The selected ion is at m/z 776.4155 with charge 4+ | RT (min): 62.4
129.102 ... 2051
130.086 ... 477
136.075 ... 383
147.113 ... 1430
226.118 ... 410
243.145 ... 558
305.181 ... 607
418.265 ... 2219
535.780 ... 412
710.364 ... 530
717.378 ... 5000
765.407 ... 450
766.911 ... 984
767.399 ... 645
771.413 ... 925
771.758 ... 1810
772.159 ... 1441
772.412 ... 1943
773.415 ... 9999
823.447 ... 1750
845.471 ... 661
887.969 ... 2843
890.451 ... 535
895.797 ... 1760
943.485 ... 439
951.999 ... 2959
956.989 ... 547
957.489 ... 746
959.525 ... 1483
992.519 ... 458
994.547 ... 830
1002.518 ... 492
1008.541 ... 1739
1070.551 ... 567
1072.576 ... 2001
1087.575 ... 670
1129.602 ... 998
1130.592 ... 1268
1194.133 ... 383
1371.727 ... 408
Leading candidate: TRSLLSDPTYRELIEQLQNKPSDLGTK
Estimated confidence: 99%
PTMs: none
Calculated monoisotopic mass: 3101.6357 Da
Precursor mass error: -0.9 ppm
Backbone bonds with an ion: 13 of 26
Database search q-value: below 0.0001
Protein's organism: Mus musculus
Precursor neutral mass: 3101.633 Da
Annotation: b7 773.415, y7 717.378, b16^2+ 951.999, b15^2+ 887.969, y4 418.265, y1-H2O 129.102, b18^2+ 1072.576, precursor-NH3^4+ isotope 772.412, b23^3+ 895.797, b14^2+ 823.447, b17^2+ 1008.541, precursor-NH3^4+ 772.159, y1 147.113, b19^2+ 1129.602, b13^2+ 766.911, y10 1087.575, y8 845.471, y3 305.181, y10-NH3 1070.551, internal-NK 243.145, b12^2+ 710.364, y1-NH3 130.086, b16-NH3^2+ 943.485, y10-NH3^2+ 535.780, imm. Y 136.075

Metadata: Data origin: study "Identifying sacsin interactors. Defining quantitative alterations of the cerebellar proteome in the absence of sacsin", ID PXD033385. Species listed for the study: Homo sapiens and Mus musculus. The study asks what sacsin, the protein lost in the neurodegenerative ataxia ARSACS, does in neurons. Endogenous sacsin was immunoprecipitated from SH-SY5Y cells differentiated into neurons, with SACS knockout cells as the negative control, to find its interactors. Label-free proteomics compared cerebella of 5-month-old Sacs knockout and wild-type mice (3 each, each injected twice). The protein sample was treated with trypsin for digestion. Frag. method: HCD.